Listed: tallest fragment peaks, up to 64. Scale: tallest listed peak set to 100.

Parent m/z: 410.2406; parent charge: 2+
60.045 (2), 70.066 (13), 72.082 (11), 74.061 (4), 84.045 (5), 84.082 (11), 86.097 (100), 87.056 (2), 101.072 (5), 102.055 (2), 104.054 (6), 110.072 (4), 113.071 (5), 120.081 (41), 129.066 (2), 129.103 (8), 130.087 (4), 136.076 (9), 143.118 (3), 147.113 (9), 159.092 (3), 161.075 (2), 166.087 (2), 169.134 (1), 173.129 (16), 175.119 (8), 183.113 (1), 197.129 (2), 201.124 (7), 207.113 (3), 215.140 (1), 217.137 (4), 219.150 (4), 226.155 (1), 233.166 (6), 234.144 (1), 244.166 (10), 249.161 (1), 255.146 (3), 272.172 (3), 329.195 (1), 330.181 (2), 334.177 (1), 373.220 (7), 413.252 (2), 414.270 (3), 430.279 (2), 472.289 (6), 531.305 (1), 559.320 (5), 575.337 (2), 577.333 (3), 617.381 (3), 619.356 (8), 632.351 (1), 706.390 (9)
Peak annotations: y1 +R = 175.119; y2 +P = 272.172; y3 +T = 373.220; y4 +V = 472.289; y5 +F = 619.356; y6 +S = 706.390; b2 +LS = 201.124; y2-NH3 = 255.146; b2-H2O = 183.113; b3-H2O = 330.181; a2 = 173.129; internal SFV = 334.177; S immonium = 60.045; P immonium = 70.066; V immonium = 72.082; T immonium = 74.061; L/I immonium = 86.097; F immonium = 120.081
Hits:
1. LSFVTPR (99%)
PTMs: none | Monoisotopic mass: 818.4650 Da | Precursor mass error: +2.0 ppm | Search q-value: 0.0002

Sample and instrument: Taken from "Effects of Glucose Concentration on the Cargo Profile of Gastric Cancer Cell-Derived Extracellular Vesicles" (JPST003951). This one is from Mus musculus. Experimental condition: strain: GAN-KP gastric cancer cells; material: extracellular vesicles from conditioned medium. Cleavage enzyme: trypsin. Acquired on Q Exactive.